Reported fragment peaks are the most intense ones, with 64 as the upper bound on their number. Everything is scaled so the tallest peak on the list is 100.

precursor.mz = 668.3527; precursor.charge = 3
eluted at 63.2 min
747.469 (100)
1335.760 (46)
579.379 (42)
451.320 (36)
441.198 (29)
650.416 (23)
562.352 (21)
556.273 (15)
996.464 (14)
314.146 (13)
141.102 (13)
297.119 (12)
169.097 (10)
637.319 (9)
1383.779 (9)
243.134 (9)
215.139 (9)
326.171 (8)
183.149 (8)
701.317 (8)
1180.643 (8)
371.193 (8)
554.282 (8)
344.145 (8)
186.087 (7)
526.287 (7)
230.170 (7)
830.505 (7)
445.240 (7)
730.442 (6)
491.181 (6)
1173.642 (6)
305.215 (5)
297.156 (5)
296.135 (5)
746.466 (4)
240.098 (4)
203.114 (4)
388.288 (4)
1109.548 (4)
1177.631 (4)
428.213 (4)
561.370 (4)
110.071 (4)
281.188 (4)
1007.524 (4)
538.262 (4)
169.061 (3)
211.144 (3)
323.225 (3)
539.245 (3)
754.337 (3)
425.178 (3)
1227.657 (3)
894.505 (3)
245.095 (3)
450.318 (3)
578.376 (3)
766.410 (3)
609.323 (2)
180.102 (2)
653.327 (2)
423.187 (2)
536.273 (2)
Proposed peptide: LEQGQPIDDLM[+15.9949]PAQK[+304.2071]
P(correct): 99%
Theoretical neutral mass: 2002.0366 Da | Explained intensity: 74% | Backbone bonds with an ion: 12 of 14 | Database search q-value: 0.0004 | Source protein: Creatine kinase B-type (Ckb, P07335) | Location: 367-381 | Organism: Rattus norvegicus | Observed mass: 2002.036 Da
Marked peaks:
mz,ion
141.102,internal PA-CO
169.097,internal PA
183.149,internal PI-CO
186.087,internal QG
211.144,internal PI
215.139,a2
243.134,b2
245.095,internal M[+15.9949]P
297.156,internal PAQ
305.215,tag ion
314.146,internal QGQ
326.171,internal PID
344.145,internal IDD
371.193,b3
428.213,b4
441.198,internal PIDD
451.320,y1
491.181,internal DDLM[+15.9949]
538.262,b5-H2O
539.245,b5-NH3
554.282,internal PIDDL
556.273,b5
561.370,y2-H2O
562.352,y2-NH3
579.379,y2
650.416,y3
653.327,b6
701.317,internal PIDDLM[+15.9949]
730.442,y4-NH3
747.469,y4
766.410,b7
830.505,y5-CH4SO
894.505,y5
996.464,b9
1109.548,b10
1173.642,y8-CH4SO
1383.779,y10-CH4SO

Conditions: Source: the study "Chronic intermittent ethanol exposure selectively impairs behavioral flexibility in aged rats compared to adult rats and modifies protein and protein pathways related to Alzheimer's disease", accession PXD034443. The analysed material came from Rattus norvegicus. Sample details: material: hippocampus; time: young adult (8 weeks old at start); tmt mix: ethanol gavage and water gavage rats; fraction: 8. Digestion enzyme: trypsin. For these measurements the instrument was Q Exactive HF.